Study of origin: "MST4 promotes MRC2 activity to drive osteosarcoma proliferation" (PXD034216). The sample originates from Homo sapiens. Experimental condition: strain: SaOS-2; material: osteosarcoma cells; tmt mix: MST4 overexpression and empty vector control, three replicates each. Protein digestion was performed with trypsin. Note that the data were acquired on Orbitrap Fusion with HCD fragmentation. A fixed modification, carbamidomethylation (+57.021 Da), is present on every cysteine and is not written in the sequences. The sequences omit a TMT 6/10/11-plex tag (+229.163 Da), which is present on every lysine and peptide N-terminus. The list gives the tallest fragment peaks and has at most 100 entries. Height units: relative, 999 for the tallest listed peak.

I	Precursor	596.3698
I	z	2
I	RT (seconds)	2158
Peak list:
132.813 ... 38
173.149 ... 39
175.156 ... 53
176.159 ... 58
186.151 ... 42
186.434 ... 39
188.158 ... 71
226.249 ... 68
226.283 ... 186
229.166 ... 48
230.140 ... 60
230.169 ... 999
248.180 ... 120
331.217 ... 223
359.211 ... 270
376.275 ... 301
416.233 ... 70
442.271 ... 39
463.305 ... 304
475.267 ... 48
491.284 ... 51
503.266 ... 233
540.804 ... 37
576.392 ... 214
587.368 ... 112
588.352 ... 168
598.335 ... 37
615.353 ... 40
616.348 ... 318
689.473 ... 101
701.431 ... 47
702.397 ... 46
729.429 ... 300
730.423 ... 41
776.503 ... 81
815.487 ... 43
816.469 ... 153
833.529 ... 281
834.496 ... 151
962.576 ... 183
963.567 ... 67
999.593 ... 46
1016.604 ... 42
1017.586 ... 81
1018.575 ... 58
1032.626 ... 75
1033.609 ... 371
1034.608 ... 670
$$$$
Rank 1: EGSLLSK (prob. 0.99)
Modifications: only the fixed ones
Elemental formula: C47[13C]8H96N10[15N]2O16
Precursor error: -2.2 ppm
Cleavages seen: 6 of 6
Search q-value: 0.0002
Protein's organism: Homo sapiens
Observed mass: 1190.725 Da
Stretches of unproven order: none
Peaks accounted for: 376.28 is y1 +K | 463.31 is y2 +S | 576.39 is y3 +L | 689.47 is y4 +L | 776.50 is y5 +S | 833.53 is y6 +G | 359.21 is b1 +E | 416.23 is b2 +G | 503.27 is b3 +S | 616.35 is b4 +L | 729.43 is b5 +L | 816.47 is b6 +S | 598.34 is b4-H2O | 331.22 is a1 | 475.27 is a3 | 588.35 is a4 | 587.37 is p-H2O++ | 230.17 is tag ion